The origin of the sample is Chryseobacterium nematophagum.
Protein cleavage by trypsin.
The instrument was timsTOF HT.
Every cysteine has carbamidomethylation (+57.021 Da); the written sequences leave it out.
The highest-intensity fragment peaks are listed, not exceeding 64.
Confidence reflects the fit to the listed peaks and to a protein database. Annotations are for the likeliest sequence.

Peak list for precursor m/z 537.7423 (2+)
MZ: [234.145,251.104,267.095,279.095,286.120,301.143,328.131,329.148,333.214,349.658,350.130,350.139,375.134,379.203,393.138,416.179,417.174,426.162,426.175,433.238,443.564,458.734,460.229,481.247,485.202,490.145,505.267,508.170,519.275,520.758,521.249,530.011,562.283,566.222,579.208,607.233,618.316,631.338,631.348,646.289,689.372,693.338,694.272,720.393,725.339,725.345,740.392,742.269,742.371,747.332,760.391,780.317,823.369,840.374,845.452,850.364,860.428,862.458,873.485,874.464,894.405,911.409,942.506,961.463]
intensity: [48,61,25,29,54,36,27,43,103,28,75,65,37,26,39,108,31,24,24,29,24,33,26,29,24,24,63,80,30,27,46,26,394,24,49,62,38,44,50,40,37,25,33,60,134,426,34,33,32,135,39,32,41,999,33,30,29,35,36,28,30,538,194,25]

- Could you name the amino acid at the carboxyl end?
  Lysine, K.

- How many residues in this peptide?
  10 residues in total.

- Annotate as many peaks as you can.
  y2 at 234.145; int(GGDV) at 329.148; y3 at 333.214; b3 at 350.139; int(DYGG) at 393.138; y5 at 505.267; y6 at 562.283; y7 at 725.345; b7 at 742.269; y8 at 840.374; y9 at 911.409

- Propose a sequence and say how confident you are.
  YADYGGDVSK
Confidence in the match: 0.99

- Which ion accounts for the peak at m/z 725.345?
  The ion y7 gives the peak at m/z 725.345; it corresponds to the last 7 residues (YGGDVSK), charge 1+.

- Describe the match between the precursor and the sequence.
  The mass error is +3.2 ppm, as the calculated m/z is 537.7406.

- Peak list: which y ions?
  y2, y3, y5, y6, y7, y8 and y9.

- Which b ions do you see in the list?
  b3 and b7.